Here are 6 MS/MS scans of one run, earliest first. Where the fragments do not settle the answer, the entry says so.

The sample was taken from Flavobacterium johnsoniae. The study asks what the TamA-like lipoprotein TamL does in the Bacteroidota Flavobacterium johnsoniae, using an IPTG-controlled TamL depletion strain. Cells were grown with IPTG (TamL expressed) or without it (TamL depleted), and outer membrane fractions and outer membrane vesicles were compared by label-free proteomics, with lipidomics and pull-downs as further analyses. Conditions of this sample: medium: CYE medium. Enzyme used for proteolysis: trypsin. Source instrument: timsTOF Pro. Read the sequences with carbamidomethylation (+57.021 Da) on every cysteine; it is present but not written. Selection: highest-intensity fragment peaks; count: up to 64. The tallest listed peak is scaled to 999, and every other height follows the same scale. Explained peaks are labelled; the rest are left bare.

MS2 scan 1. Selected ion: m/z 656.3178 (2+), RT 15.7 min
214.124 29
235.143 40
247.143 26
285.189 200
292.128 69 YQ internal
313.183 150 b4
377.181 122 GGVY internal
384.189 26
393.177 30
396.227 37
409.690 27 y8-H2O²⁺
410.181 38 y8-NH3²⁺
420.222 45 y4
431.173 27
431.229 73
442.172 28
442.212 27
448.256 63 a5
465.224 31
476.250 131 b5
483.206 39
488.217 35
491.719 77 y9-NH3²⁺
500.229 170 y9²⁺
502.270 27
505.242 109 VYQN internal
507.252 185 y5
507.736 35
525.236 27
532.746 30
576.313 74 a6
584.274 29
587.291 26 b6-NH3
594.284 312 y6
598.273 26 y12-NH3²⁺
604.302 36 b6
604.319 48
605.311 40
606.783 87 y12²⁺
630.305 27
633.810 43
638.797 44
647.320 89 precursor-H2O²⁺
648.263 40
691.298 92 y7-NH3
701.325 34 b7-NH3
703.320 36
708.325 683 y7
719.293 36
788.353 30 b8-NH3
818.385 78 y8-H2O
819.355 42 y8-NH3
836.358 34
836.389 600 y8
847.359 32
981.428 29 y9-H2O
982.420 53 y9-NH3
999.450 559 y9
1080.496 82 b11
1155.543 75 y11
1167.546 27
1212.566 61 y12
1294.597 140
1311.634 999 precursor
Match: VGGVYQNSSSTGR (confident)
Molecular formula: C53H86N18O21; Monoisotopic mass: 1310.6215 Da; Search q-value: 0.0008

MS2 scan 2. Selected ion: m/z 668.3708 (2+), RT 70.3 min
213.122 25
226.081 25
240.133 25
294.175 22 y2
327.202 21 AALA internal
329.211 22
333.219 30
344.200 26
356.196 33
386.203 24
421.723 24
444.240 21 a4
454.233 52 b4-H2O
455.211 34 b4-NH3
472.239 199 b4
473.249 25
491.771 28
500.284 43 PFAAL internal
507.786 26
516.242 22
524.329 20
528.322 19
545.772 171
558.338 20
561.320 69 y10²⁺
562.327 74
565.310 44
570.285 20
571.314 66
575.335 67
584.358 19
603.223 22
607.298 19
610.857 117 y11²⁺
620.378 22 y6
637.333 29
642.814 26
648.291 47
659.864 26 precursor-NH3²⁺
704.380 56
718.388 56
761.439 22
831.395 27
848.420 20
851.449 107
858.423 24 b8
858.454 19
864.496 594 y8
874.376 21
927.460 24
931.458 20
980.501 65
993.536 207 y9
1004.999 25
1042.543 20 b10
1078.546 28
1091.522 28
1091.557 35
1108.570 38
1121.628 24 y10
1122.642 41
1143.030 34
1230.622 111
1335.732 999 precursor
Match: DVKEPFAALAFK (confident)
Molecular formula: C64H98N14O17; Monoisotopic mass: 1334.7234 Da; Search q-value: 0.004

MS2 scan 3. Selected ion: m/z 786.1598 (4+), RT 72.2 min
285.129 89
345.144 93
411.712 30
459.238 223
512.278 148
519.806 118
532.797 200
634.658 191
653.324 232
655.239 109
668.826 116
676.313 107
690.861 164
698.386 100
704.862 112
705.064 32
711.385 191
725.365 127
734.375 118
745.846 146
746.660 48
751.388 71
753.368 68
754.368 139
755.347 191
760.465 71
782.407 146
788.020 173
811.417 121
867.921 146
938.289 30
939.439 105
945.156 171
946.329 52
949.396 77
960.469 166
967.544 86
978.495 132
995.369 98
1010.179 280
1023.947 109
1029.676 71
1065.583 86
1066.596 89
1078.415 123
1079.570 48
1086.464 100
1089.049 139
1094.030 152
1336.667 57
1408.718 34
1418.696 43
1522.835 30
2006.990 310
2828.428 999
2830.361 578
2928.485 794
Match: no confident match

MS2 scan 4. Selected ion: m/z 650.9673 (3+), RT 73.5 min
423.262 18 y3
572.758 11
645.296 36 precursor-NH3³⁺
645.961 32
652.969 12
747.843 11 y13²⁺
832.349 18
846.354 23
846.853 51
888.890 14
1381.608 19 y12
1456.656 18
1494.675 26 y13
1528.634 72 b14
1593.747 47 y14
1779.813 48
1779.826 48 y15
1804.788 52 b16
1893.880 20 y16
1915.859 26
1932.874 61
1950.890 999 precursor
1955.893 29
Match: GNWVLTNVSYPGSDYIK, carrying a calcium ion in place of two protons (+37.947 Da) at an undetermined site (possible)

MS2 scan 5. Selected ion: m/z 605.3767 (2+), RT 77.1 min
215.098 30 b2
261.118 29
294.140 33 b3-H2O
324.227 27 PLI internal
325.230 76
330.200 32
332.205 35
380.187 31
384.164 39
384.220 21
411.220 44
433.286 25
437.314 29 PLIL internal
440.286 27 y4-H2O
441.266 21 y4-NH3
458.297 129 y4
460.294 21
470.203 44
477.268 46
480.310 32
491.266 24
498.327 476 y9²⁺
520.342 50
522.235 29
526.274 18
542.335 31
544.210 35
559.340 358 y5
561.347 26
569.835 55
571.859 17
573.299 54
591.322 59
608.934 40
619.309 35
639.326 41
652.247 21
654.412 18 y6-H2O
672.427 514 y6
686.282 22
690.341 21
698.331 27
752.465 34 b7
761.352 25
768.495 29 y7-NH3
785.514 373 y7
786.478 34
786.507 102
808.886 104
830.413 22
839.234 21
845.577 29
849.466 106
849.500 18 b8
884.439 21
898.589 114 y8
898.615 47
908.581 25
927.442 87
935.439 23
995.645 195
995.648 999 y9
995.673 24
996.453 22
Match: N(+0.98)VPLILTPLTK (confident)
Molecular formula: C57H100N12O16; Monoisotopic mass: 1208.7380 Da; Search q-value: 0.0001

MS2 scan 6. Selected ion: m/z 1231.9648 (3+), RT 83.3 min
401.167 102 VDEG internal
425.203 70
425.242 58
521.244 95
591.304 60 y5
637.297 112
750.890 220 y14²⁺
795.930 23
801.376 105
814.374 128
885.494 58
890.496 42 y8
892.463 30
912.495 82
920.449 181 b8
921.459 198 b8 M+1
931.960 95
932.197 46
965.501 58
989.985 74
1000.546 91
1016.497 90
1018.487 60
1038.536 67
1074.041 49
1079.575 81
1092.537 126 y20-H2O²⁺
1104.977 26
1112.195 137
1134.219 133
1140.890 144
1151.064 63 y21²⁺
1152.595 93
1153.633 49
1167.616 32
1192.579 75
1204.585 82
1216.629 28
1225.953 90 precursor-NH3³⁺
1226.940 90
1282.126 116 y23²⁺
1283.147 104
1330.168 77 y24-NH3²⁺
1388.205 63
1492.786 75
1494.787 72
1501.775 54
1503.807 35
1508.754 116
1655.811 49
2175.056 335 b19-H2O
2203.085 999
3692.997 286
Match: YLPDFGVQPIVYVPENPTYPIVDEGLVSEISDK as its M+1 isotope (possible) or YLPDFGVQPIVYVPEN(+0.98)PTYPIVDEGLVSEISDK (unlikely)